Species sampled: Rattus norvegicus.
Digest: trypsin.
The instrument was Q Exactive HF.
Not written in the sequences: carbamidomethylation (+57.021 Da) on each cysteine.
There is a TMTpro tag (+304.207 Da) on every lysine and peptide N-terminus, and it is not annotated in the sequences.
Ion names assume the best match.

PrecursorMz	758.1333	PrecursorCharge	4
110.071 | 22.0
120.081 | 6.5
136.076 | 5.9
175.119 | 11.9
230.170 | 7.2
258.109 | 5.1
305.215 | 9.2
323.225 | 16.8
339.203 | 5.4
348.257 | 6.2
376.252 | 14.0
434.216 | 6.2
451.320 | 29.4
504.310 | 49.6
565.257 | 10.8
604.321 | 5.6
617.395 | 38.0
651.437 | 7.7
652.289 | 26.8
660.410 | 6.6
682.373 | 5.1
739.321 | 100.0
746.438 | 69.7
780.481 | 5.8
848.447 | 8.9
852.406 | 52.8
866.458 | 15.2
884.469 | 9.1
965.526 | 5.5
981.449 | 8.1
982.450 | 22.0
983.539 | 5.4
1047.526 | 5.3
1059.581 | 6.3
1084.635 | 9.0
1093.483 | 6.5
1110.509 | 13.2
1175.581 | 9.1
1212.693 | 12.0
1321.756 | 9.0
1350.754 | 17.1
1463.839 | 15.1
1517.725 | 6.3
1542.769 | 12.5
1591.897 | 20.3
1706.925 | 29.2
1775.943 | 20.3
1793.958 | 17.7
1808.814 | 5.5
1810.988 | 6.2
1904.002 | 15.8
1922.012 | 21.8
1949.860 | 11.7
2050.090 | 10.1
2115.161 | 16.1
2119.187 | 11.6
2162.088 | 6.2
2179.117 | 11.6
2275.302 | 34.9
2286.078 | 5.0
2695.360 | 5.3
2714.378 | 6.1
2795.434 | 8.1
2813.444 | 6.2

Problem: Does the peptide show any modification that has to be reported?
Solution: The answer is no.

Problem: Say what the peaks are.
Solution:
m/z 175.119: y_1 +R
m/z 434.216: y_3 +QM
m/z 565.257: y_4 +M
m/z 652.289: y_5 +S
m/z 739.321: y_6 +S
m/z 852.406: y_7 +I
m/z 981.449: y_8 +E
m/z 376.252: b_1 +A
m/z 504.310: b_2 +Q
m/z 617.395: b_3 +L
m/z 746.438: b_4 +E
m/z 1084.635: b_7 +PLQ
m/z 1212.693: b_8 +Q
m/z 348.257: a_1
m/z 258.109: int(QE)
m/z 339.203: int(PLQ)
m/z 604.321: int(PLQQH)
m/z 110.071: imm H
m/z 305.215: intact tag

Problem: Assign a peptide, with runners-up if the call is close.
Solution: AQLEPLQQHLQDSQQEISSMQMR [0.99]

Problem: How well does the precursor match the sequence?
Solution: +0.3 ppm, based on a calculated m/z of 758.1330.

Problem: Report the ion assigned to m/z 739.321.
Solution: The ion y_6 gives the peak at m/z 739.321; it corresponds to the last 6 residues (SSMQMR), charge 1+.